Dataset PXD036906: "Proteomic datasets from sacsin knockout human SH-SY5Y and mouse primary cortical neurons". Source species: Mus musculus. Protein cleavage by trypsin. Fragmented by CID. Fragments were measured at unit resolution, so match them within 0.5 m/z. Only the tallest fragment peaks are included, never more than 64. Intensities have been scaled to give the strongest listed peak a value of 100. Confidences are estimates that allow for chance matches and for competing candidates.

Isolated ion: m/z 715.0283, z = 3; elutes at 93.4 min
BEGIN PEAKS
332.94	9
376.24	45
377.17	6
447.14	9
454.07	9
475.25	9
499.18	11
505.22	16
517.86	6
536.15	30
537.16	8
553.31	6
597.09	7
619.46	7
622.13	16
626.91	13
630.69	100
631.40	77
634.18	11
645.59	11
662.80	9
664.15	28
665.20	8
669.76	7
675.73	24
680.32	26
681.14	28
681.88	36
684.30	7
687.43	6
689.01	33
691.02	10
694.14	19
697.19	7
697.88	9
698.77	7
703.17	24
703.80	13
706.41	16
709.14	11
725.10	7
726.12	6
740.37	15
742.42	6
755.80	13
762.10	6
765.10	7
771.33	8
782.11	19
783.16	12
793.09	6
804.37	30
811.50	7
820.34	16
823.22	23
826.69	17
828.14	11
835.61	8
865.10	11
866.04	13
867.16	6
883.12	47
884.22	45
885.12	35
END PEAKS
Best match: VIGDNPWTPEQLEQC(+57.02)K(+229.16)
Confidence: 99%
Formula: C91[13C]4H148N23[15N]O30S
Intensity explained: 39%
Protein match: Proteasome adapter and scaffold protein ECM29 (Ecpas, Q6PDI5)
Taxon: Mus musculus
Measured neutral mass: 2142.063 Da
Order not fixed by the main ion series: V1-N5, P6-W7, P9-L12
Assigned peaks:
| m/z | ion |
|---|---|
| 376.24 | y1 |
| 536.15 | y2 |
| 664.15 | y3 |
| 793.09 | y4 |
| 630.69 | y8++ |
| 681.14 | y9++ |
| 499.18 | b5 |
| 782.11 | b7 |
| 883.12 | b8 |
| 675.73 | b12++ |
| 740.37 | b13++ |
| 804.37 | b14++ |
| 709.14 | prec-H2O+++ |
| 377.17 | y1 isotope |
| 537.16 | y2 isotope |
| 665.20 | y3 isotope |
| 783.16 | b7 isotope |